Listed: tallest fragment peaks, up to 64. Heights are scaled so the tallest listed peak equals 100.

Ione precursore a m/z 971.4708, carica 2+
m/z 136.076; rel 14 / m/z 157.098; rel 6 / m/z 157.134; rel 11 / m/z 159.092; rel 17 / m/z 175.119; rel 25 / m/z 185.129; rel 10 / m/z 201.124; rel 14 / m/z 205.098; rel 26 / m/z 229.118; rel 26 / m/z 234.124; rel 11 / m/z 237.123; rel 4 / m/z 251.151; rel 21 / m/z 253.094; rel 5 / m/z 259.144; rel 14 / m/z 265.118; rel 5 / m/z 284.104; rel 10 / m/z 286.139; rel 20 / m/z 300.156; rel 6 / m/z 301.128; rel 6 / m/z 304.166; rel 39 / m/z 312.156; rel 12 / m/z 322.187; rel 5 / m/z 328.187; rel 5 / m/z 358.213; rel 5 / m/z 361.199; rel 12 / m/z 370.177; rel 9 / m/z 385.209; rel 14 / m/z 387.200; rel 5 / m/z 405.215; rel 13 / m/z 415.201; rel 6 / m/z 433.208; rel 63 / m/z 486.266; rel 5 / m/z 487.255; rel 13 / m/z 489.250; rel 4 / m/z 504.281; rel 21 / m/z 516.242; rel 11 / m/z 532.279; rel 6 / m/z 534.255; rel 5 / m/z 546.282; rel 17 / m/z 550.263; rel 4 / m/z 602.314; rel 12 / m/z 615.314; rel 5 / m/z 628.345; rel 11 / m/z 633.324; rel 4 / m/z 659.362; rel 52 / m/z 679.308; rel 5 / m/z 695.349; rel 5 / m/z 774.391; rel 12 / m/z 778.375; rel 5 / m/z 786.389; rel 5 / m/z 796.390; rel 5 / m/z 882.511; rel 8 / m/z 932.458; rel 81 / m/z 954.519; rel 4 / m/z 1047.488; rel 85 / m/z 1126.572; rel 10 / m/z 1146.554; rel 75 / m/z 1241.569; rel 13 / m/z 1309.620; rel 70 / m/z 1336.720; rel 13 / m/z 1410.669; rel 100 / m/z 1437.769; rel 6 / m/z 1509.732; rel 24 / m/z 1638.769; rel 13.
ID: FGVEVTYVDGTDLGQWR
Est. probability: 99%
Modified residues: none | Elemental formula: C88H128N22O28 | Monoisotopic mass: 1940.9268 Da | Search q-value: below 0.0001 | Taxon: Paracoccus denitrificans | Order not fixed by the main ion series: F1-G2, G10-T11, G14-Q15
Ion assignments: 136.076 [Imm-Y], 157.098 [int(GV)], 159.092 [Imm-W], 175.119 [y1], 201.124 [int(VT)], 205.098 [b2], 229.118 [int(VE)], 237.123 [int(TY-CO)], 265.118 [int(TY)], 286.139 [int(GVE)], 304.166 [b3], 328.187 [int(VEV)], 361.199 [y2], 385.209 [int(GVEV)], 405.215 [a4], 415.201 [b4-H2O], 433.208 [b4], 504.281 [a5], 532.279 [b5], 546.282 [y4], 615.314 [b6-H2O], 633.324 [b6], 659.362 [y5], 774.391 [y6], 778.375 [b7-H2O], 796.390 [b7], 932.458 [y8], 1047.488 [y9], 1146.554 [y10], 1309.620 [y11], 1410.669 [y12], 1509.732 [y13], 1638.769 [y14]
Likely also present: AIDAGDAEAGASVHLVTPELDAGPILGQAR, 3+, precursor 972.17. Ions: 185.129 [b2], 300.156 [b3], 882.511 [y9], 1336.720 [y13], 1437.769 [y14]

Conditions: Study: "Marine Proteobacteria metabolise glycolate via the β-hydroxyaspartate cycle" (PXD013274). This sample is of Paracoccus denitrificans PD1222 origin. Sample details: strain: PD1222; material: cells; time: mid-exponential phase; extract: SDS lysate, tryptic peptides (SP3). Proteins were cut into peptides with trypsin. The mass spectrometer was Q Exactive.